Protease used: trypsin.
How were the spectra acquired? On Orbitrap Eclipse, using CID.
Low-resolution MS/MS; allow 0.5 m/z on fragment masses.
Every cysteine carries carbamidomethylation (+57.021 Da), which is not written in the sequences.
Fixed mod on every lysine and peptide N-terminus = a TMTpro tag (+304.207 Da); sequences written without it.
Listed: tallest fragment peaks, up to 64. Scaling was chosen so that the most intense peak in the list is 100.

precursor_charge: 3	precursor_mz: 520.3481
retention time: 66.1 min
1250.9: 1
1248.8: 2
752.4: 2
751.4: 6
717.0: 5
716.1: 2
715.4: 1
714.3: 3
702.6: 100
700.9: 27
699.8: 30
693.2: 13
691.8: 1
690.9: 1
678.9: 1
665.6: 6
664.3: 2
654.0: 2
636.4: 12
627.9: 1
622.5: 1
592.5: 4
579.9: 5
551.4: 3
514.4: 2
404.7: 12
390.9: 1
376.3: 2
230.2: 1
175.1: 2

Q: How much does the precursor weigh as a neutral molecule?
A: 1558.022 Da. Working: subtract the proton mass 1.00728 from the m/z, then multiply by 3.

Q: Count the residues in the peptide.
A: Residues: 9.

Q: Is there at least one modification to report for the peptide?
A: No, none to report.

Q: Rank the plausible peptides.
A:
1. AKPPVGLLR, almost certain, 99%

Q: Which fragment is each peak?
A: {"175.1": "y1", "404.7": "b2++", "514.4": "prec-H2O+++", "551.4": "b5++", "579.9": "b6++", "592.5": "y8++", "636.4": "b7++", "693.2": "b8++", "751.4": "y7", "752.4": "y7 isotope"}

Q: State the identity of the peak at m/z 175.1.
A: Ion: y1. m/z: 175.1. Corresponds to the last residue (R), charge 1+.